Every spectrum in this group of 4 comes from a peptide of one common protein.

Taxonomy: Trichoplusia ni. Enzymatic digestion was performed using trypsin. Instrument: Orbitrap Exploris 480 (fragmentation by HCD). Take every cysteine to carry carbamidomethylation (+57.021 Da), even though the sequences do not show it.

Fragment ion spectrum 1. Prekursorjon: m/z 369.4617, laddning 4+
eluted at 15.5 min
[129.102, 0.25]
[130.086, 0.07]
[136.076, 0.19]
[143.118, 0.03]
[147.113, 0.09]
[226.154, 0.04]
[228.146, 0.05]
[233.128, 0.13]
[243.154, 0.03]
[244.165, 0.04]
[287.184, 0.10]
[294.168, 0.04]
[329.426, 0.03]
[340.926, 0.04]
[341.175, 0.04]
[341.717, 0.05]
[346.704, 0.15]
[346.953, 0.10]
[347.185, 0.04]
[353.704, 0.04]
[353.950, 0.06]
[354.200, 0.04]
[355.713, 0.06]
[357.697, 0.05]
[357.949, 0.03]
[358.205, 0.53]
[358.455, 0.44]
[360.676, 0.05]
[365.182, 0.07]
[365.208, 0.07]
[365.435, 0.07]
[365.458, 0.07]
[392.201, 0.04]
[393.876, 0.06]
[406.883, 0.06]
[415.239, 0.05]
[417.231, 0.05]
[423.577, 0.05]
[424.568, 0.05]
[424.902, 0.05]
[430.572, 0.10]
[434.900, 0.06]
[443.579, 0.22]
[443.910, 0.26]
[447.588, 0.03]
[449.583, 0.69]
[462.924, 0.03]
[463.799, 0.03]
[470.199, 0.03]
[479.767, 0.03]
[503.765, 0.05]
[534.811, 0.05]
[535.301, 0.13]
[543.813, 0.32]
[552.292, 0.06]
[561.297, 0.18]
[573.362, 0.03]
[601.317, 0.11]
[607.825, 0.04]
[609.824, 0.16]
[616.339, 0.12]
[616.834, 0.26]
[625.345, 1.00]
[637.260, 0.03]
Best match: KPYCLRERKPK (confidence 95%)
Matched peaks:
ion	m/z
y(1)	147.113
y(2)	244.165
y(7)²⁺	463.799
y(8)²⁺	543.813
y(9)²⁺	625.345
y(9)³⁺	417.231
y(10)³⁺	449.583
b(2)	226.154
b(8)²⁺	552.292
b(9)²⁺	616.339
b(10)³⁺	443.579
y(1)-H2O	129.102
y(1)-NH3	130.086
y(8)-H2O²⁺	534.811
y(8)-NH3²⁺	535.301
y(9)-NH3²⁺	616.834
b(9)-NH3²⁺	607.825
prec-NH3⁴⁺	365.208
immonium Y	136.076
prec-NH3⁴⁺ 13C	365.458
b(10)³⁺ 13C	443.910

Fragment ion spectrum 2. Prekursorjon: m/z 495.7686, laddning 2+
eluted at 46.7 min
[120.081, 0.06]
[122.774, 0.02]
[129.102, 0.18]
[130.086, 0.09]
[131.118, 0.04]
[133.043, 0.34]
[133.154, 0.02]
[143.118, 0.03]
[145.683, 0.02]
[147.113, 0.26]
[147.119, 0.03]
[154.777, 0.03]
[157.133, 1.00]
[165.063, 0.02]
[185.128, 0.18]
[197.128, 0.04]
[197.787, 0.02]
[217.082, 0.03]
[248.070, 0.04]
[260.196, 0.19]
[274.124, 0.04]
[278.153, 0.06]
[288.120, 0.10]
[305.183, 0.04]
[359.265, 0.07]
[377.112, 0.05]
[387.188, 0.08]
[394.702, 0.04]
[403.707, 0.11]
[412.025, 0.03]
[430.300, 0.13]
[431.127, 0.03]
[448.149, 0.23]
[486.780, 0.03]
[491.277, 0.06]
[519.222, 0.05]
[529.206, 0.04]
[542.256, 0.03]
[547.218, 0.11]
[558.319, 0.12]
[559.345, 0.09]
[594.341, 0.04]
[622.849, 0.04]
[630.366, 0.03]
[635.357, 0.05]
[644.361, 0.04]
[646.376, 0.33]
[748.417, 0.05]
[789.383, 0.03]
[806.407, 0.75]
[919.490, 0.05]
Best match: ALCSEAVLK (confidence 99%)
Matched peaks:
ion	m/z
y(1)	147.113
y(2)	260.196
y(3)	359.265
y(4)	430.300
y(5)	559.345
y(6)	646.376
y(7)	806.407
y(7)²⁺	403.707
y(8)	919.490
b(2)	185.128
y(1)-H2O	129.102
y(1)-NH3	130.086
y(7)-NH3	789.383
y(7)-H2O²⁺	394.702
a(2)	157.133
internal SE	217.082
internal CS	248.070
internal LC	274.124
internal SEA	288.120
internal CSE	377.112
internal SEAV	387.188
internal CSEA	448.149
immonium C(cam)	133.043

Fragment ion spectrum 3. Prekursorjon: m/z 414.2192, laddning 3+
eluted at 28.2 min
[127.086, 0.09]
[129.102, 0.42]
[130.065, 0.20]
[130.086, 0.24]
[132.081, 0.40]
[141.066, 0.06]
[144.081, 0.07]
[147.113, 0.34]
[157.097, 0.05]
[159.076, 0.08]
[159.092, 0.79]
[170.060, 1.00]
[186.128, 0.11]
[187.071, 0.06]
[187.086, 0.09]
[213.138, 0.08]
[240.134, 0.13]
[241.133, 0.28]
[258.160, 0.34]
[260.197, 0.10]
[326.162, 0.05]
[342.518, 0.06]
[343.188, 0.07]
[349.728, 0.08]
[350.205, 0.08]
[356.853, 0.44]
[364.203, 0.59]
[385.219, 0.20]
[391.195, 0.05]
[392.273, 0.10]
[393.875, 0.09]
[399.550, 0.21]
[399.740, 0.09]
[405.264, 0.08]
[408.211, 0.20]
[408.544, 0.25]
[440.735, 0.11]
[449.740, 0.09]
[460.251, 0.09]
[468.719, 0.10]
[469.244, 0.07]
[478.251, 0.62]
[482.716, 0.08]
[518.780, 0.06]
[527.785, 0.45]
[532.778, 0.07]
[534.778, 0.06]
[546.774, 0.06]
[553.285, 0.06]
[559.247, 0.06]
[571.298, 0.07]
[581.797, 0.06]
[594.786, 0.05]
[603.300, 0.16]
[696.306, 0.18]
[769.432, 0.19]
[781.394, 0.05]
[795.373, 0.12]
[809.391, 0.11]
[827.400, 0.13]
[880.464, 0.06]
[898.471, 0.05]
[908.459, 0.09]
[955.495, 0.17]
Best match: WVGESERHLK (confidence 99%)
Matched peaks:
ion	m/z
y(1)	147.113
y(2)	260.197
y(6)	769.432
y(6)²⁺	385.219
y(7)	898.471
y(7)²⁺	449.740
y(8)	955.495
y(8)²⁺	478.251
y(9)²⁺	527.785
b(5)	559.247
y(1)-H2O	129.102
y(1)-NH3	130.086
y(7)-H2O	880.464
y(7)-H2O²⁺	440.735
y(8)-H2O²⁺	469.244
y(9)-H2O²⁺	518.780
b(8)-NH3²⁺	482.716
a(2)	258.160
prec-H2O³⁺	408.211
prec-NH3³⁺	408.544
internal VG	157.097
internal GE-CO	159.076
internal GE	187.071
immonium W	159.092

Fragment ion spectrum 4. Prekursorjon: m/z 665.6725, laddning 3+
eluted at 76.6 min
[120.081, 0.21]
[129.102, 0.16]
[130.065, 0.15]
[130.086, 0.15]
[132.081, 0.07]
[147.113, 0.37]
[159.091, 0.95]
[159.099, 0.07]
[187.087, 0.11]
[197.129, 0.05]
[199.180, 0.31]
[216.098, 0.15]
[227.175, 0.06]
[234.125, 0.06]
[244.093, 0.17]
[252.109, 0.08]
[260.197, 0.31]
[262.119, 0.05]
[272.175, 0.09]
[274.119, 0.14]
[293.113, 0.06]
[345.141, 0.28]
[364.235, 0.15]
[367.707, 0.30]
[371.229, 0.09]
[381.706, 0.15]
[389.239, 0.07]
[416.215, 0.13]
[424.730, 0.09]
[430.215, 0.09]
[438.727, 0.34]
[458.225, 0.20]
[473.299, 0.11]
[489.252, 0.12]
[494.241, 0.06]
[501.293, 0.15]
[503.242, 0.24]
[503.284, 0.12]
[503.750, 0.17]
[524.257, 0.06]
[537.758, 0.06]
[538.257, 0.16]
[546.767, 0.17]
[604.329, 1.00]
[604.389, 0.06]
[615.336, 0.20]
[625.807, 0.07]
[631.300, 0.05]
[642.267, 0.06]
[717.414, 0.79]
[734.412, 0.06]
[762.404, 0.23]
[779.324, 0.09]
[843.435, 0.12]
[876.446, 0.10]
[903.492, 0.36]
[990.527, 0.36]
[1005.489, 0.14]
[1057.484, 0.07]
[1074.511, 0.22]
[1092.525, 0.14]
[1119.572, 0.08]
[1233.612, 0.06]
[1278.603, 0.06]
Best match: LLHHNFNESWITNELK (confidence 99%)
Matched peaks:
ion	m/z
y(1)	147.113
y(2)	260.197
y(3)	389.239
y(4)	503.284
y(5)	604.329
y(6)	717.414
y(7)	903.492
y(8)	990.527
y(9)	1119.572
y(10)	1233.612
b(2)	227.175
b(3)	364.235
b(4)	501.293
b(5)	615.336
b(6)	762.404
b(6)²⁺	381.706
b(7)	876.446
b(7)²⁺	438.727
b(8)	1005.489
b(9)	1092.525
b(9)²⁺	546.767
b(10)	1278.603
y(1)-H2O	129.102
y(1)-NH3	130.086
y(3)-H2O	371.229
b(7)-NH3²⁺	430.215
b(8)-H2O²⁺	494.241
b(9)-H2O	1074.511
b(9)-H2O²⁺	537.758
b(9)-NH3²⁺	538.257
a(2)	199.180
a(4)	473.299
a(6)	734.412
internal TN	216.098
internal NF-CO	234.125
internal NE	244.093
internal HN	252.109
internal NF	262.119
internal SW	274.119
internal TNE	345.141
internal ITNE	458.225
immonium F	120.081
immonium W	159.091

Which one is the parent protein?
ATPase family AAA domain-containing protein 2-like isoform X1 (LOC113497829, A0A7E5VYJ1).

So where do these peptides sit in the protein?
LLHHNFNESWITNELK (138-153), KPYCLRERKPK (351-361), WVGESERHLK (511-520), ALCSEAVLK (647-655).

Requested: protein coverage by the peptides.
3% (46 of 1318 residues).